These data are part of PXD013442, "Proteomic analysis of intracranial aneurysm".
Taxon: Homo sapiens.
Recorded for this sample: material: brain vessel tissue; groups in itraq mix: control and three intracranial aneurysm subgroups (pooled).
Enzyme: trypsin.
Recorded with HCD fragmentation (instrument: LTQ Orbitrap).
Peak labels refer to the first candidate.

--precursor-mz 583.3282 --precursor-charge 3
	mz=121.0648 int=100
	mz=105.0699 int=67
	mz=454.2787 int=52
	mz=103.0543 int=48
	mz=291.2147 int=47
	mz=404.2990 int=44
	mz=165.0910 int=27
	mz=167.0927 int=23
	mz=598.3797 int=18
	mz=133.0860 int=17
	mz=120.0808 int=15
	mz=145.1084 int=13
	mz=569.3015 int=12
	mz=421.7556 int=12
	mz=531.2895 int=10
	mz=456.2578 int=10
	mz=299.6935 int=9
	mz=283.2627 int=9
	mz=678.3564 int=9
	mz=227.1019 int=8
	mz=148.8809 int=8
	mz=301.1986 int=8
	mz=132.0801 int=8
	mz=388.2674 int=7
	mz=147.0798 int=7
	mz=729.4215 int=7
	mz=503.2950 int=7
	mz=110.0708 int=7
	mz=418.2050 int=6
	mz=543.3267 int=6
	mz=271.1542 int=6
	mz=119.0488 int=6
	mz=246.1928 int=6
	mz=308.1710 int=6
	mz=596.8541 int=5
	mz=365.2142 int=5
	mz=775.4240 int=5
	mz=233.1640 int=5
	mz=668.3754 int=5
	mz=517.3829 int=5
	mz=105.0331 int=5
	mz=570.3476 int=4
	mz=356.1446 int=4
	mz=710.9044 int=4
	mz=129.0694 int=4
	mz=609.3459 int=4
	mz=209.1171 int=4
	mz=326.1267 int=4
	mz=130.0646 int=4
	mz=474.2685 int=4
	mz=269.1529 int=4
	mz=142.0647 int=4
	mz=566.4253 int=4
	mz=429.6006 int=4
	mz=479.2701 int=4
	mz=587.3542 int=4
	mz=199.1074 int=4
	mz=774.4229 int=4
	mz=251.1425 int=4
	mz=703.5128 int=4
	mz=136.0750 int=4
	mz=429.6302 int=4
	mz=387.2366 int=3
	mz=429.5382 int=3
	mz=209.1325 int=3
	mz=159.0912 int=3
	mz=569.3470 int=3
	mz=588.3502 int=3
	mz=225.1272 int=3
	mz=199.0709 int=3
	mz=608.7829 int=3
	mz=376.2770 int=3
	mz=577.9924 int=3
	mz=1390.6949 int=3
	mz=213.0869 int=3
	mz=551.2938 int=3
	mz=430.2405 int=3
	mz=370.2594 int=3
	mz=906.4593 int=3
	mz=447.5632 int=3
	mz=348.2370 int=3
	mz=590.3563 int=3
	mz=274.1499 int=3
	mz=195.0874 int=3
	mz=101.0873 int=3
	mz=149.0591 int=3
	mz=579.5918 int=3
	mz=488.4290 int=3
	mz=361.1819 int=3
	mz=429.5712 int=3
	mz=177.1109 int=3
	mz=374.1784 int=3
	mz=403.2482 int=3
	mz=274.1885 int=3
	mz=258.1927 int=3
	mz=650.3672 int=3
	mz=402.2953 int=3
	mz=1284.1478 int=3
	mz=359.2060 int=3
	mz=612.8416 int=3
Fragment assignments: 291.2147 = y1 | 404.2990 = y2 | 598.3797 = y3 | 120.0808 = F immonium | 145.1084 = cleaved tag | 421.7556 = y5++ | 531.2895 = b4 | 299.6935 = y3++ | 678.3564 = b5 | 729.4215 = y4 | 503.2950 = a4 | 110.0708 = H immonium | 418.2050 = b3 | 365.2142 = y4++ | 609.3459 = y8++ | 479.2701 = y6++ | 361.1819 = b2 | 274.1885 = y1-NH3 | 650.3672 = a5
Putative peptide: (+144.10)-DTGIFLDLMH(+57.02)LK(+144.10)
P(correct): 0.90
Modifications: an iTRAQ 4-plex tag on the N-terminus, carbamidomethylation on H10 and an iTRAQ 4-plex tag on K12 | Chemical formula: C74[13C]6H130N18[15N]2O21S | Calculated monoisotopic mass: 1746.9582 Da | Error: +2.6 ppm | Protein's organism: Homo sapiens | Observed mass: 1746.963 Da | Order not shown by the fragments: D1-T2